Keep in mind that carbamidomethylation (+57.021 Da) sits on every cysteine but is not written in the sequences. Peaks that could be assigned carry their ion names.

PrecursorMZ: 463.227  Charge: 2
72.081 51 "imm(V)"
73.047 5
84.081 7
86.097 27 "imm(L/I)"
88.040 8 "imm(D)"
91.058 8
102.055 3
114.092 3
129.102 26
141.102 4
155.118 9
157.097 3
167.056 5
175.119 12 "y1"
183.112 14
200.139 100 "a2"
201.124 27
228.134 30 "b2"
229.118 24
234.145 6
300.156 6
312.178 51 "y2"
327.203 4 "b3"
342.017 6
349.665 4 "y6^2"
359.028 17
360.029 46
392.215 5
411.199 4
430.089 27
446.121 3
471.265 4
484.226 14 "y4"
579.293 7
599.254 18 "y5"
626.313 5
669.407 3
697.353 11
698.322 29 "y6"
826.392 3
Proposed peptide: NIVDGDHR
Assignment confidence: confident
Also possible: -
Mods: none; Theoretical neutral mass: 924.4413 Da; Share of listed intensity explained: 54%; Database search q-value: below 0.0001; Precursor neutral mass: 924.439 Da; Stretches of unproven order: N1-I2, G5-D6
Further peaks fit a co-eluting peptide: VEAYAGTKS, 2+, precursor 463.24. Ions: b2 229.118; y2 234.145; b3 300.156; y4 392.215; y6 626.313; y7 697.353; y8 826.392

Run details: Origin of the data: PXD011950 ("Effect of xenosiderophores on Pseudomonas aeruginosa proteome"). This one is from Pseudomonas aeruginosa PAO1. Sample details: strain: PAO1; material: cell lysate; medium: iron-starvation medium. Protein cleavage by trypsin. The mass spectrometer was Q Exactive.